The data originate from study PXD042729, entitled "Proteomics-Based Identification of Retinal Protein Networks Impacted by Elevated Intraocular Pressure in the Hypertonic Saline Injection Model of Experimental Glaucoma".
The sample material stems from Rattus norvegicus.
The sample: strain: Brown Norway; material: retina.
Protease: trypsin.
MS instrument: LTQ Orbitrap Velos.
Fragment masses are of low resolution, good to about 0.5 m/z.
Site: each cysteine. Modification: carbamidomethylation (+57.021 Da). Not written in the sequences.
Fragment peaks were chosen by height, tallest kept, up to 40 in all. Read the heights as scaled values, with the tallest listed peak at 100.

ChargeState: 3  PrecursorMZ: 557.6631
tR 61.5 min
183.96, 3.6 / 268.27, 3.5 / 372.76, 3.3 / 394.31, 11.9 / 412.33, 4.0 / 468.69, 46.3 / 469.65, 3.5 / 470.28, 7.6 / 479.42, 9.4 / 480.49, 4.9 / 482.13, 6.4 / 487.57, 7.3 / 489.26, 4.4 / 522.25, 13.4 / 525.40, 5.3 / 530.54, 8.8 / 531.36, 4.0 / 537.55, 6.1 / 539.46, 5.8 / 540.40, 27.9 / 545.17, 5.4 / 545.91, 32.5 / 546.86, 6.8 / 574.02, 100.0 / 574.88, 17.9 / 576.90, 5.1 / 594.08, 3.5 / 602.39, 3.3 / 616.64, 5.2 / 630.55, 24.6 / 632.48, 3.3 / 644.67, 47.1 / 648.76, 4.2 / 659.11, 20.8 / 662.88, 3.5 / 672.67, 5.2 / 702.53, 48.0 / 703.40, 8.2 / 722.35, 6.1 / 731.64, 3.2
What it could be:
  VPVPSKAGSLSTLSLSK, probability 0.90
Molecular formula: C74H131N19O24
Precursor error: +3.6 ppm
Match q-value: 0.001
Observed mass: 1669.967 Da
Labelled peaks: 412.33 [b9++], 662.88 [b14++], 268.27 [a3+], 468.69 [b10++ or y9++]